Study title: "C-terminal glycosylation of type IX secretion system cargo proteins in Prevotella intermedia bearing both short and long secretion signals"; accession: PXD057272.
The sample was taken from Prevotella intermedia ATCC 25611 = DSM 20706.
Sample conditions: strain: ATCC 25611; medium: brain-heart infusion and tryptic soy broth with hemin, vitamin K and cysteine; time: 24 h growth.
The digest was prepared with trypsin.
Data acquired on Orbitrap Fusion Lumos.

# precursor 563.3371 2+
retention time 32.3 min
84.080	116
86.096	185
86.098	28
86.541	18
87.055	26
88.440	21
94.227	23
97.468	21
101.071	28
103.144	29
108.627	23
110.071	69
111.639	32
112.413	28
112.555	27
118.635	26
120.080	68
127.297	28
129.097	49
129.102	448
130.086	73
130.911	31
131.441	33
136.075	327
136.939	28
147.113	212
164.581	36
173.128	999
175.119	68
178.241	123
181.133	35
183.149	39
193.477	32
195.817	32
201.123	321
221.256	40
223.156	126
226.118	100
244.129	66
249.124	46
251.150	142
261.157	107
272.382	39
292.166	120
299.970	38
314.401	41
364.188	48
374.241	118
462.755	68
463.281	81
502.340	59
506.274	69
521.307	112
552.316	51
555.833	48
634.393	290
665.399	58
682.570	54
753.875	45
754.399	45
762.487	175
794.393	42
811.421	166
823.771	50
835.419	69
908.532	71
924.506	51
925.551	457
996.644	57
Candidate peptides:
#1 TVYKLFLNK (prob. 99%)
PTMs: none
Chemical formula: C55H88N12O13
Calculated mass: 1124.6594 Da
Precursor error: +0.2 ppm
Share of listed intensity explained: 66%
Bond coverage: 7 of 8
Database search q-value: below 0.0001
Residues the ladder does not order: T1-V2
Explained peaks: 173.128 a2, 925.551 y7, 129.102 y1-H2O, 136.075 Imm-Y, 201.123 b2, 634.393 y5, 147.113 y1, 86.096 Imm-L/I, 762.487 y6, 292.166 YK internal, 374.241 y3, 84.080 Imm-K-NH3, 521.307 y4, 261.157 y2, 463.281 y7^2, 130.086 y1-NH3, 908.532 y7-NH3, 120.080 Imm-F, 244.129 y2-NH3, 502.340 KLFL internal, 552.316 YKLF internal, 364.188 b3, 87.055 Imm-N